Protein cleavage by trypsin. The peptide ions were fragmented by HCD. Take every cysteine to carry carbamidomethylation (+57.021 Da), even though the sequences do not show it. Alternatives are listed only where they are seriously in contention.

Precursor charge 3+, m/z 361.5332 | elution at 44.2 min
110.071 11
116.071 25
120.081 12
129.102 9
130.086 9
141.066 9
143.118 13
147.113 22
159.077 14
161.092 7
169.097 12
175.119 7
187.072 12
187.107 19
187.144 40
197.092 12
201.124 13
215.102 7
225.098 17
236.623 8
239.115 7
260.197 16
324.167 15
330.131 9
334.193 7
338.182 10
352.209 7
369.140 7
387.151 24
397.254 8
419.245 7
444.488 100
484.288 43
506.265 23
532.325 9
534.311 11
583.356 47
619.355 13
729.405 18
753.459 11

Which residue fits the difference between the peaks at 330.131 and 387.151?
Taking the difference yields 57.020, in agreement with glycine (G), residue mass 57.021.

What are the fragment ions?
- H immonium, 110.07
- a1, 116.07
- y1-H2O, 129.10
- y1-NH3, 130.09
- y1, 147.11
- int(AD-CO), 159.08
- int(AD), 187.07
- a2, 187.11
- b2-H2O, 197.09
- b2, 215.10
- int(SH), 225.10
- y2, 260.20
- int(VSH), 324.17
- b3, 330.13
- int(SHL), 338.18
- b4-H2O, 369.14
- b4, 387.15
- y3, 397.25
- y4, 484.29
- y5, 583.36
- y7, 753.46

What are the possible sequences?
[Acetyl]-TADGIVSHLK, probability 99%

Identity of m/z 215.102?
m/z 215.102 is b2: the first 2 residues (TA), charge 1+.